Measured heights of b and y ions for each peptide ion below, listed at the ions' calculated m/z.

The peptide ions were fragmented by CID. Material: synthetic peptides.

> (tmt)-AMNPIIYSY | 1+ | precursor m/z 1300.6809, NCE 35
432.177 | 6 = y(3); 545.261 | 2 = y(4); 546.291 | 31 = b(3);
643.344 | 17 = b(4); 755.397 | 5 = y(6); 756.428 | 54 = b(5);
869.440 | 100 = y(7); 1032.575 | 73 = b(7); 1119.607 | 75 = b(8)

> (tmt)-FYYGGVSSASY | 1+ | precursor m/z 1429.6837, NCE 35
540.302 | 29 = b(2); 703.365 | 41 = b(3); 760.387 | 32 = b(4);
817.408 | 68 = b(5); 890.389 | 3 = y(9); 916.477 | 100 = b(6);
1003.509 | 58 = b(7); 1053.452 | 4 = y(10); 1090.541 | 54 = b(8);
1161.578 | 80 = b(9); 1248.610 | 85 = b(10)

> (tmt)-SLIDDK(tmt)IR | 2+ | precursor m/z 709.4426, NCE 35
288.203 | 2 = y(2); 317.202 | 8 = b(1); 380.748 | 7 = y(4)^2;
430.286 | 10 = b(2); 494.803 | 4 = y(6)^2; 543.370 | 12 = b(3);
551.345 | 4 = y(7)^2; 565.845 | 3 = b(6)^2; 622.387 | 9 = b(7)^2;
645.461 | 95 = y(3); 658.397 | 100 = b(4); 760.488 | 77 = y(4);
773.424 | 60 = b(5); 875.515 | 14 = y(5); 988.599 | 9 = y(6);
1101.683 | 7 = y(7); 1130.682 | 4 = b(6); 1243.766 | 16 = b(7)

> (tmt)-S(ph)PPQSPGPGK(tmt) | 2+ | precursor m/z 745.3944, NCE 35
342.716 | 2 = y(5)^2; 376.276 | 5 = y(1); 386.232 | 1 = y(6)^2;
397.169 | 45 = b(1); 433.297 | 1 = y(2); 530.350 | 8 = y(3);
547.314 | 15 = y(9)^2; 587.371 | 8 = y(4); 591.274 | 1 = b(3);
684.424 | 36 = y(5); 719.333 | 6 = b(4); 771.456 | 8 = y(6);
806.365 | 5 = b(5); 899.515 | 2 = y(7); 903.417 | 2 = b(6);
960.439 | 3 = b(7); 996.568 | 4 = y(8); 1093.620 | 100 = y(9);
1114.513 | 2 = b(9)

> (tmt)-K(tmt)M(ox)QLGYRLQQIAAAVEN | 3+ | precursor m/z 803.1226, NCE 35
262.103 | 2 = y(2); 361.172 | 2 = y(3); 432.209 | 2 = y(4);
488.307 | 2 = b(4)^2; 503.246 | 2 = y(5); 574.283 | 5 = y(6);
587.428 | 3 = b(1); 676.400 | 3 = b(7)^2; 687.367 | 3 = y(7);
688.370 | 3 = y(12)^2; 732.942 | 3 = b(8)^2; 734.464 | 2 = b(2);
773.423 | 2 = y(14)^2; 861.000 | 10 = b(10)^2; 917.542 | 26 = b(11)^2;
953.061 | 38 = b(12)^2; 988.579 | 50 = b(13)^2; 1024.098 | 100 = b(14)^2;
1073.632 | 71 = b(15)^2; 1138.153 | 21 = b(16)^2

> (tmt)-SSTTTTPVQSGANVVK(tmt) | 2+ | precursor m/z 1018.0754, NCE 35
317.202 | 2 = b(1); 376.276 | 20 = y(1); 404.234 | 3 = b(2);
475.344 | 13 = y(2); 505.282 | 6 = b(3); 574.413 | 5 = y(3);
606.330 | 10 = b(4); 664.890 | 1 = y(11)^2; 688.456 | 8 = y(4);
707.377 | 19 = b(5); 759.493 | 3 = y(5); 765.938 | 2 = y(13)^2;
808.425 | 51 = b(6); 816.514 | 13 = y(6); 903.546 | 22 = y(7);
1004.546 | 12 = b(8); 1031.605 | 8 = y(8); 1130.673 | 3 = y(9);
1132.605 | 14 = b(9); 1219.637 | 7 = b(10); 1227.726 | 100 = y(10);
1276.658 | 3 = b(11); 1328.774 | 21 = y(11); 1347.695 | 6 = b(12);
1429.821 | 12 = y(12); 1461.738 | 7 = b(13); 1530.869 | 7 = y(13);
1560.807 | 14 = b(14); 1631.917 | 4 = y(14); 1659.875 | 18 = b(15);
1718.949 | 4 = y(15)

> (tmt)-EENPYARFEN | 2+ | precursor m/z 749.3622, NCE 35
359.213 | 30 = b(1); 400.190 | 1 = y(6)^2; 409.172 | 2 = y(3);
488.255 | 44 = b(2); 505.738 | 6 = y(8)^2; 545.280 | 39 = b(7)^2;
565.273 | 5 = y(4); 570.259 | 5 = y(9)^2; 602.298 | 45 = b(3);
618.814 | 17 = b(8)^2; 636.310 | 10 = y(5); 683.335 | 100 = b(9)^2;
699.351 | 40 = b(4); 799.373 | 4 = y(6); 862.414 | 19 = b(5);
896.426 | 25 = y(7); 933.452 | 17 = b(6); 1010.469 | 27 = y(8);
1089.553 | 3 = b(7); 1139.512 | 15 = y(9)

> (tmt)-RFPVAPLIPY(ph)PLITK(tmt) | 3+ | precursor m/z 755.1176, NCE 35
376.276 | 7 = y(1); 386.271 | 2 = b(1); 400.753 | 4 = b(5)^2;
449.279 | 4 = b(6)^2; 477.323 | 6 = y(2); 505.821 | 21 = b(7)^2;
533.340 | 1 = b(2); 562.363 | 100 = b(8)^2; 570.817 | 44 = y(7)^2;
590.407 | 4 = y(3); 610.889 | 3 = b(9)^2; 627.359 | 6 = y(8)^2;
630.393 | 1 = b(3); 683.901 | 3 = y(9)^2; 703.492 | 3 = y(4);
729.461 | 6 = b(4); 732.404 | 13 = b(10)^2; 800.544 | 19 = y(5);
837.473 | 2 = b(12)^2; 894.015 | 1 = b(13)^2; 939.541 | 1 = y(14)^2;
1010.635 | 8 = b(7); 1043.574 | 4 = y(6); 1123.719 | 26 = b(8);
1140.627 | 41 = y(7); 1253.711 | 2 = y(8)